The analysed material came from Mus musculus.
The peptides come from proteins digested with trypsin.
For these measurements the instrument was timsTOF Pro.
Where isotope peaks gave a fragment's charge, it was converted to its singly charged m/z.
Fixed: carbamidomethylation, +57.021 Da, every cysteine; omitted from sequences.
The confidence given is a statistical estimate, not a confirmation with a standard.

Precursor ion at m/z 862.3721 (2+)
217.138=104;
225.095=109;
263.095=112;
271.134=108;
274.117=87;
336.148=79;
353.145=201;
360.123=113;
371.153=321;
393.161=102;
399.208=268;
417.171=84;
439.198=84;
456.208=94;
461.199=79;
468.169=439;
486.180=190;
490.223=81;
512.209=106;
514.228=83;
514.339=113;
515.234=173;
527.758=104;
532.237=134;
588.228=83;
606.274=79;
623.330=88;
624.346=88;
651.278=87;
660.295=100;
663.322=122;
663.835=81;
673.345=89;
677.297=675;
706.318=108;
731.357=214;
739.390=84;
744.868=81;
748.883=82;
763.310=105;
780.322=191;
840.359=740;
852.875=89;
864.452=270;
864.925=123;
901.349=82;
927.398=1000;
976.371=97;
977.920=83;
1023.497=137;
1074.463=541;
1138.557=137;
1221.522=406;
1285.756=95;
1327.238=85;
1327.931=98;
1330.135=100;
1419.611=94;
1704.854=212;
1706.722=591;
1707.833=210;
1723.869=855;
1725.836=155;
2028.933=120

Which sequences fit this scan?
QSATDFFSYYDSHR (secure, 99%)

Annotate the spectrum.
399.208 y3 +SHR, 514.228 y4 +D, 677.297 y5 +Y, 840.359 y6 +Y, 927.398 y7 +S, 1074.463 y8 +F, 1221.522 y9 +F, 1419.611 y11-H2O, 371.153 b4-NH3, 486.180 b5-NH3, 780.322 b7-NH3

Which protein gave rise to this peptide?
MKIAA0225 protein (Nup205, Q6ZQG1), residues 1881 to 1894.

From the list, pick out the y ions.
y3, y4, y5, y6, y7, y8 and y9.

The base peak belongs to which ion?
At m/z 927.398 the ion is y7, which denotes the last 7 residues (SYYDSHR), charge 1+.